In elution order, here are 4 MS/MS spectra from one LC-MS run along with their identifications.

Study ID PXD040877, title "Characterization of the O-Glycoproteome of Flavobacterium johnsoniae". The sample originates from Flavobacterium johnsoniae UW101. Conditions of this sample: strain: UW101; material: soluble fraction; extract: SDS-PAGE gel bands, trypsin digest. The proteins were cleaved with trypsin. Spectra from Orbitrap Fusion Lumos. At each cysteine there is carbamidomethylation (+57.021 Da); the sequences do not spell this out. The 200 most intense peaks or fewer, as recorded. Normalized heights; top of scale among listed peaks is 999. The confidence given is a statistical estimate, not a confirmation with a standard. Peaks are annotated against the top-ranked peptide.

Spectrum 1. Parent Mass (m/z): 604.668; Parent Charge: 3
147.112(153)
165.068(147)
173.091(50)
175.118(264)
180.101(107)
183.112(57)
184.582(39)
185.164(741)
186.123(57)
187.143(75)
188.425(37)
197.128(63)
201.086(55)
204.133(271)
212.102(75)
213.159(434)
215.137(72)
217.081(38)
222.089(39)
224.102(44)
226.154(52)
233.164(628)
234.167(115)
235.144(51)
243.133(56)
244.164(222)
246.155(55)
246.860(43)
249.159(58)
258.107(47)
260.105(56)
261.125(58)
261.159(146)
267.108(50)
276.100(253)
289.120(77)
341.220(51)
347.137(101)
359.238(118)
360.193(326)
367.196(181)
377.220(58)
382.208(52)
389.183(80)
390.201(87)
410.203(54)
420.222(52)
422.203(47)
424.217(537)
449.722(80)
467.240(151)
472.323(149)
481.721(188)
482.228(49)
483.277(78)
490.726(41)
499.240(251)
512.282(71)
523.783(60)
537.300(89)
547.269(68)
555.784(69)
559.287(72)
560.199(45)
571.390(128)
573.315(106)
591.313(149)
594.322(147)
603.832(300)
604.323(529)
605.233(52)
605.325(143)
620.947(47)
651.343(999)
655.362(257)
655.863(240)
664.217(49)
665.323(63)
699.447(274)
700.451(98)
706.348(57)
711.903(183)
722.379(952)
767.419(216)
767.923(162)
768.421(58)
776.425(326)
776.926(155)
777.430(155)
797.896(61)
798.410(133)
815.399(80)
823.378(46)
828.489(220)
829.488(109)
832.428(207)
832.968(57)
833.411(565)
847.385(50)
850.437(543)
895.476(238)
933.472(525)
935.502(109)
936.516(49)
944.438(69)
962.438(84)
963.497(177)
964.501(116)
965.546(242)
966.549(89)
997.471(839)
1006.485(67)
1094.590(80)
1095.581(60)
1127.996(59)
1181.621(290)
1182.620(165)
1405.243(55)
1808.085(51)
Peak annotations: {"233.164": "a2", "776.425": "y13++", "1181.621": "y10", "699.447": "y6", "175.118": "y1", "655.362": "y11++", "965.546": "y8", "655.863": "y11++ M+1", "828.489": "y7", "767.419": "y13-H2O++", "711.903": "y12++", "1182.620": "y10 M+1", "767.923": "y13-H2O++ M+1", "776.926": "y13++ M+1", "777.430": "y13++ M+2", "591.313": "y10++", "472.323": "y4", "261.159": "b2", "571.390": "y5", "359.238": "y3", "234.167": "a2 M+1", "829.488": "y7 M+1", "700.451": "y6 M+1", "966.549": "y8 M+1", "390.201": "b3", "1094.590": "y9", "483.277": "y8++", "768.421": "y13-H2O++ M+2", "832.968": "y14++", "246.155": "y2"}
First choice: FIELKSEHEQVILAR [0.99]
Source protein: Ribonuclease Y (rny, A5FNQ7) | Organism: Flavobacterium johnsoniae | Observed mass: 1810.982 Da

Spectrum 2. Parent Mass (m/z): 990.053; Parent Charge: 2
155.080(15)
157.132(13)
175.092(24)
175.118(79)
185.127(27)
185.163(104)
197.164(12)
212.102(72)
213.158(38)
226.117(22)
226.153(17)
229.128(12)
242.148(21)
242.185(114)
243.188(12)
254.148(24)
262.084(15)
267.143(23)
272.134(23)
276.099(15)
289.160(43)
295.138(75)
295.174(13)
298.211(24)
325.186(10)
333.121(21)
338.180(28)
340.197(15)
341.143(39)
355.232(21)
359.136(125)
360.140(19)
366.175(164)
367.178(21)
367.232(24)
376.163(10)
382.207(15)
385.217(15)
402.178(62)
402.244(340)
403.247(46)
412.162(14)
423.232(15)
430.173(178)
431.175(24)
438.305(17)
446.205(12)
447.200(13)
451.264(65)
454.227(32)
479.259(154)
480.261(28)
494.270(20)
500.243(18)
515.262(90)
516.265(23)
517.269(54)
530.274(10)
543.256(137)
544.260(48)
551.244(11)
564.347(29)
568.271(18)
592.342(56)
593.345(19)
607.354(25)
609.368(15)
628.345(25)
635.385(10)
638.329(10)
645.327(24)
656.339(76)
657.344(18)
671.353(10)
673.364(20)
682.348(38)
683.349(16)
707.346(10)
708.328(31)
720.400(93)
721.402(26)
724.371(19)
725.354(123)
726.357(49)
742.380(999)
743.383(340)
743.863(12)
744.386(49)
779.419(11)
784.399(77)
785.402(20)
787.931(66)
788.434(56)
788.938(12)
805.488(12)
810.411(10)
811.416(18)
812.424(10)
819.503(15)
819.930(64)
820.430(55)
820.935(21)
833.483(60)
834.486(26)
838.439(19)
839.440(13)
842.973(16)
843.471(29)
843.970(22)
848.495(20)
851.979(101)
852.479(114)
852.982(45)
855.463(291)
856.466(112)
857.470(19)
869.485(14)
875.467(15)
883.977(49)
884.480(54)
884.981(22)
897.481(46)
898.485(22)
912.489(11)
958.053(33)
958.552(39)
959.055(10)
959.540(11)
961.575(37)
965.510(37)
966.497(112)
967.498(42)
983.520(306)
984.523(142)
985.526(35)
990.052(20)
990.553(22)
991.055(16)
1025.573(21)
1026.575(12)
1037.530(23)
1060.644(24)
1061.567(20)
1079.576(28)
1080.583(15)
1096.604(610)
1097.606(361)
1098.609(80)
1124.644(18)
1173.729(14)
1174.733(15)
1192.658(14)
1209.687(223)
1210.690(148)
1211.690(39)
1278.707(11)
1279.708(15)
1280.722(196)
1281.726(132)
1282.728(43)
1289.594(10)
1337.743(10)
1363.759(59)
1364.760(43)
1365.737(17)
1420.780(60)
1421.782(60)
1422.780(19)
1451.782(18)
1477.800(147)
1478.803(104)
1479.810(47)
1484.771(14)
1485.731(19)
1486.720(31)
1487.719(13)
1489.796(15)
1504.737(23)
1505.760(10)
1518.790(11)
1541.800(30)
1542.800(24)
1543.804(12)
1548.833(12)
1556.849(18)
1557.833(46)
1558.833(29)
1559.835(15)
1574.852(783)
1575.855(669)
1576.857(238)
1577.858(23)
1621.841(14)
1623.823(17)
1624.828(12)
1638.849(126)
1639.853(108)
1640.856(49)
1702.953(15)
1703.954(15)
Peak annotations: {"742.380": "y6", "1574.852": "y15-CH4SO", "1575.855": "y15-CH4SO M+1", "1096.604": "y9", "1097.606": "y9 M+1", "743.383": "y6 M+1", "402.244": "y3", "983.520": "y8", "855.463": "y7", "1576.857": "y15-CH4SO M+2", "1209.687": "y10", "1280.722": "y11", "430.173": "internal PGGM[Oxidation]A", "1210.690": "y10 M+1", "1477.800": "y14-CH4SO", "984.523": "y8 M+1", "543.256": "internal PGGM[Oxidation]AI", "1281.726": "y11 M+1", "1638.849": "y15", "359.136": "internal PGGM[Oxidation]", "725.354": "y6-NH3", "852.479": "y16-CH4SO++ M+1", "242.185": "internal LK", "966.497": "y8-NH3", "856.466": "y7 M+1", "1639.853": "y15 M+1", "1478.803": "y14-CH4SO M+1", "185.163": "a2", "851.979": "y16-CH4SO++", "1098.609": "y9 M+2", "175.118": "y1", "212.102": "internal PGG", "787.931": "y15-CH4SO++", "819.930": "y15++", "1421.782": "y13-CH4SO M+1", "1420.780": "y13-CH4SO", "1363.759": "y12-CH4SO", "788.434": "y15-CH4SO++ M+1", "820.430": "y15++ M+1", "884.480": "y16++ M+1", "517.269": "y4", "883.977": "y16++", "726.357": "y6-NH3 M+1", "744.386": "y6 M+2", "1640.856": "y15 M+2", "544.260": "internal PGGM[Oxidation]AI M+1", "1479.810": "y14-CH4SO M+2", "403.247": "y3 M+1", "852.982": "y16-CH4SO++ M+2", "289.160": "y2", "1282.728": "y11 M+2", "1364.760": "y12-CH4SO M+1", "967.498": "y8-NH3 M+1", "1211.690": "y10 M+2", "958.552": "parent-CH4SO++ M+1", "341.143": "internal PQD", "213.158": "b2", "682.348": "b7-NH3", "965.510": "y8-H2O", "985.526": "y8 M+2", "958.053": "parent-CH4SO++", "454.227": "internal IPQD", "1541.800": "y14", "1079.576": "y9-NH3", "185.127": "internal AI", "298.211": "internal AIL", "645.327": "y5", "1060.644": "b11-CH4SO", "431.175": "internal PGGM[Oxidation]A M+1", "1542.800": "y14 M+1", "272.134": "y2-NH3", "1577.858": "y15-CH4SO M+3", "990.553": "parent++ M+1", "884.981": "y16++ M+2", "226.117": "internal PQ", "355.232": "internal ILQ", "242.148": "internal LQ", "333.121": "internal GGM[Oxidation]A", "820.935": "y15++ M+2", "990.052": "parent++", "360.140": "internal PGGM[Oxidation] M+1", "857.470": "y7 M+2", "838.439": "y7-NH3", "1422.780": "y13-CH4SO M+2", "724.371": "y6-H2O", "811.416": "y15-NH3++", "1124.644": "b11", "568.271": "internal PQDLN", "500.243": "y4-NH3", "226.153": "internal KP", "438.305": "b4", "991.055": "parent++ M+2", "683.349": "b7-NH3 M+1", "875.467": "y16-NH3++", "385.217": "y3-NH3", "276.099": "internal GM[Oxidation]A", "819.503": "b9-CH4SO", "1080.583": "y9-NH3 M+1", "262.084": "internal GGM[Oxidation]", "1703.954": "y16-CH4SO M+1", "155.080": "internal PG", "1702.953": "y16-CH4SO", "340.197": "internal KPGG", "1174.733": "b12-CH4SO M+1", "1484.771": "y13", "1192.658": "y10-NH3", "1173.729": "b12-CH4SO", "157.132": "internal AI-CO", "839.440": "y7-NH3 M+1", "243.188": "internal LK M+1", "1543.804": "y14 M+2", "788.938": "y15-CH4SO++ M+2", "959.055": "parent-CH4SO++ M+2", "635.385": "b7-CH4SO"}
First choice: VLKPGGM[Oxidation]AILQIPQDLNR [0.99]
Source protein: Methyltransferase type 11 (Fjoh_1761, A5FJ23) | Organism: Flavobacterium johnsoniae | Observed mass: 1978.091 Da

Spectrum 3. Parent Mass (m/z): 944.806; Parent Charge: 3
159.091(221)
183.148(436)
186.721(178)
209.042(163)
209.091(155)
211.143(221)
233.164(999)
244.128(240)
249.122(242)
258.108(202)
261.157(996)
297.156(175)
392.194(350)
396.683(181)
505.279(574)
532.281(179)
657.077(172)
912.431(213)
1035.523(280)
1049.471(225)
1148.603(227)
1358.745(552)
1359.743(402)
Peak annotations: {"233.164": "a2", "261.157": "b2", "505.279": "y4", "1358.745": "y12", "183.148": "internal PI-CO", "1359.743": "y12 M+1", "392.194": "y3", "1035.523": "y9", "249.122": "internal FT", "244.128": "y2-NH3", "1148.603": "y10", "159.091": "immonium W", "211.143": "internal PI", "258.108": "internal QE", "297.156": "internal PAQ"}
First choice: IFTPAQEM[Oxidation]QFAGHPIIGTSWVLMNK [0.90]
Source protein: Phenazine biosynthesis protein PhzF family (Fjoh_2247, A5FHN5) | Organism: Flavobacterium johnsoniae | Observed mass: 2831.396 Da

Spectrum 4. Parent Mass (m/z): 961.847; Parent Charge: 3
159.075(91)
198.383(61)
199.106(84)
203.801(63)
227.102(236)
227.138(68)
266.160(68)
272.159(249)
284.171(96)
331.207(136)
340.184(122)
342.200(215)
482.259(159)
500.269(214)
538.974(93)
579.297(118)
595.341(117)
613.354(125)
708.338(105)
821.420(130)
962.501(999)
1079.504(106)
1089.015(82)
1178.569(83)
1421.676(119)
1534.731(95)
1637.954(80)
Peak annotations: {"272.159": "b3", "227.102": "internal PE", "342.200": "internal LLD", "500.269": "b5", "482.259": "b5-H2O", "821.420": "y7", "613.354": "b6", "340.184": "internal LPE", "579.297": "y5", "595.341": "b6-H2O", "1079.504": "y9", "708.338": "y6", "284.171": "y2", "159.075": "b2", "199.106": "internal PE-CO", "1178.569": "y10", "266.160": "y2-H2O"}
First choice: TGLLDLILPELTALNQVEEIEGHTHK [0.90]
Source protein: Polynucleotide adenylyltransferase/metal dependent phosphohydrolase (Fjoh_4906, A5FA68) | Organism: Flavobacterium johnsoniae | Observed mass: 2882.519 Da